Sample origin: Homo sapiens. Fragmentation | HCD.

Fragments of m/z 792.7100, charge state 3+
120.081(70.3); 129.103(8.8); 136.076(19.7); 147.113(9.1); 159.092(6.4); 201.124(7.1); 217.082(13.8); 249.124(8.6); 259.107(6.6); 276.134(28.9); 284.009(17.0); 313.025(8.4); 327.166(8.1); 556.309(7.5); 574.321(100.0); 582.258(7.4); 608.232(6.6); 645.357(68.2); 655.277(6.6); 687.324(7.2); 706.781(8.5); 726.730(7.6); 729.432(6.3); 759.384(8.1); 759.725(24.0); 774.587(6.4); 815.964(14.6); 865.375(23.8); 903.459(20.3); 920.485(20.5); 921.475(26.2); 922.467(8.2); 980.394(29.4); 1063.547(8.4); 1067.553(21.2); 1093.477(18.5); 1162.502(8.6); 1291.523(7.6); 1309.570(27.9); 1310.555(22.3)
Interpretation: DPEEHGSIDLSEFQFAPTQTK
Conf.: good, 90%
Precursor error: +6.9 ppm
Taxon: Homo sapiens
Fragment ions: 120.081 -> immonium F | 129.103 -> y1-18 | 147.113 -> y1 | 201.124 -> int SI | 217.082 -> int SE | 276.134 -> int FQ | 327.166 -> int PTQ | 556.309 -> y5-18 | 574.321 -> y5 | 608.232 -> b5 | 645.357 -> y6 | 655.277 -> b12(2+) | 865.375 -> b8 | 903.459 -> y8-17 | 920.485 -> y8 | 980.394 -> b9 | 1067.553 -> y9 | 1093.477 -> b10 | 1162.502 -> b11-18